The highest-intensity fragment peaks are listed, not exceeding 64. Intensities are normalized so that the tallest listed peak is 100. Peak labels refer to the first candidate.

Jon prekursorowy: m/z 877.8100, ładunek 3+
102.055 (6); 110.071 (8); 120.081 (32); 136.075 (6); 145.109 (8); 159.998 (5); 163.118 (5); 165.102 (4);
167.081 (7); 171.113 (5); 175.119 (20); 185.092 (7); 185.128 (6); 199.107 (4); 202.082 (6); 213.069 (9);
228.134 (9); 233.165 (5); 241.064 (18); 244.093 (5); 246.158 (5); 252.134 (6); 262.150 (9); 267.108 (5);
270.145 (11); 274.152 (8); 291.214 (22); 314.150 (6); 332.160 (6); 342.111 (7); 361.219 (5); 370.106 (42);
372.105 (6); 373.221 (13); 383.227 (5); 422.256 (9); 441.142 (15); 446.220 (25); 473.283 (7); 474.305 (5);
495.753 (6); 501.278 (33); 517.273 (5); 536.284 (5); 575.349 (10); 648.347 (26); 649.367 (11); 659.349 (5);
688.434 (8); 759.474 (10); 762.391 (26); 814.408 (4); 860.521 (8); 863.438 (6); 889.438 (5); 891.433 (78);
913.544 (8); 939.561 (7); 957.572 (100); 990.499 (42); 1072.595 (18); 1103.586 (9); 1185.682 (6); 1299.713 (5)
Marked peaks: 102.055 imm. E, 120.081 imm. F, 145.109 tag ion, 171.113 int. PT-CO, 175.119 y1+, 185.128 int. LA, 199.107 int. PT, 202.082 int. SN, 228.134 int. VQ, 244.093 int. NE, 246.158 a1+, 252.134 int. PTA-H2O, 262.150 y2+, 270.145 int. PTA, 274.152 b1+, 361.219 y3+, 373.221 b2+, 383.227 int. PTAL, 473.283 a3+, 474.305 y4+, 501.278 b3+, 575.349 y5+, 648.347 b4+, 688.434 y6+, 759.474 y7+, 762.391 b5+, 860.521 y8+, 863.438 a6+, 891.433 b6+, 939.561 y9-H2O+, 957.572 y9+, 990.499 b7+, 1072.595 y10+, 1103.586 b8+, 1185.682 y11+, 1299.713 y12+
Best hit: (+144.10)-EVQFNEVLAASNLDPTALTLVSR
Probability: 0.99
Mods: an iTRAQ 4-plex tag on the N-terminus
Chemical formula: C113[13C]3H191N30[15N]O38
Theoretical neutral mass: 2630.4037 Da
Share of listed intensity explained: 68%
Bond coverage: 20 of 22
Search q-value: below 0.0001
From protein: Dynein regulatory complex subunit 4 (Gas8, Q60779)
Protein positions: 382-404
Protein's organism: Mus musculus
Precursor neutral mass: 2630.408 Da
Order taken from the database: A9-S11

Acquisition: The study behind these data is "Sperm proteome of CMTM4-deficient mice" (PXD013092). The sample under study is from Mus musculus. enzyme=trypsin. MS instrument: Q Exactive.